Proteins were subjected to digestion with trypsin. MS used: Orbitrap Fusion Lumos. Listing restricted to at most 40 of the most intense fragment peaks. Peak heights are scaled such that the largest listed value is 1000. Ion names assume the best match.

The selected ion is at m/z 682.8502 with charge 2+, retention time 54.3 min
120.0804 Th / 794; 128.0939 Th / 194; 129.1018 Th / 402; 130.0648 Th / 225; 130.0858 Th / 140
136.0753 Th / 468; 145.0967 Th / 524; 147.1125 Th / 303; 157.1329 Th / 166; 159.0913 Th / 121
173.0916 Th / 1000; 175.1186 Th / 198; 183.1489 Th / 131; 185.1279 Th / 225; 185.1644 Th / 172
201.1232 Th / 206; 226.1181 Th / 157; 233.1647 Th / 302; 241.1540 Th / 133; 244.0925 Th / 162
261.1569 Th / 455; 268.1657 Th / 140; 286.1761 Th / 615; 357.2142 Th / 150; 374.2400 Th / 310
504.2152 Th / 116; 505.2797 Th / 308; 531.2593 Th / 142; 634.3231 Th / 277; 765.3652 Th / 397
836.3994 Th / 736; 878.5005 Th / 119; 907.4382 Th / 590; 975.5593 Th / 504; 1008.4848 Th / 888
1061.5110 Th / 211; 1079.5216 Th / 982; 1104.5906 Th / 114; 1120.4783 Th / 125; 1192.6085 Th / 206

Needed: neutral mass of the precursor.
In daltons, 1363.686, from (m/z − 1.00728) × 2.

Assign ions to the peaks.
173.0916 b2; 1079.5216 y11; 1008.4848 y10; 836.3994 y8; 286.1761 b3; 907.4382 y9; 145.0967 a2; 261.1569 y3; 129.1018 y1-H2O; 765.3652 y7; 374.2400 y4; 505.2797 y5; 147.1125 y1; 634.3231 y6; 185.1279 int(AI); 1061.5110 y11-H2O; 1192.6085 y12; 157.1329 int(AI-CO); 357.2142 b4; 531.2593 y11-H2O(2+); 130.0858 y1-NH3; 268.1657 b3-H2O

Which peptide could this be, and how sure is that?
TAIATAAMEMLGGK [high]

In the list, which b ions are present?
b2, b3 and b4.